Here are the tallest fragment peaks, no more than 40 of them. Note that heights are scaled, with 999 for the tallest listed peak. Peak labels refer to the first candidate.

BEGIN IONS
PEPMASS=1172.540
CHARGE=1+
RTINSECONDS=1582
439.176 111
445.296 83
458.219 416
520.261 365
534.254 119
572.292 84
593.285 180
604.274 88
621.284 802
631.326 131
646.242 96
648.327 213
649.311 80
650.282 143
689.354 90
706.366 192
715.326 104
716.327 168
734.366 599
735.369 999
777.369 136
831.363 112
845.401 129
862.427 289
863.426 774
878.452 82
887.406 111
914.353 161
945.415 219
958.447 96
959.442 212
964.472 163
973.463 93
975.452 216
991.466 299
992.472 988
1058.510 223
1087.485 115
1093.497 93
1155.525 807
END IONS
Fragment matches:
- 439.176: y3 +QEY
- 715.326: y5 +YI
- 958.447: y7 +KD
- 458.219: b4
- 621.284: b5 +Y
- 734.366: b6 +I
- 862.427: b7 +Q
- 991.466: b8 +E
- 534.254: y4-H2O
- 845.401: b7-NH3
- 973.463: b8-H2O
- 593.285: a5
- 706.366: a6
- 1155.525: precursor-NH3
Putative peptide: DVKDYIQEY
P(correct): 99%
Modifications: none
Chemical formula: C53H77N11O19
Intensity explained: 41%
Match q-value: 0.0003
Observed mass: 1171.533 Da

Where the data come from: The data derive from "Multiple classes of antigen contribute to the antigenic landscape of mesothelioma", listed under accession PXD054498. The biological material was derived from Homo sapiens. Experimental condition: material: pleural effusion cells; clinical group: epithelioid malignant pleural mesothelioma; extract: HLA class I peptides (W6/32 immunoprecipitation). Sample preparation did not include digestion with a protease. Source instrument: Bruker Daltonics timsTOF series.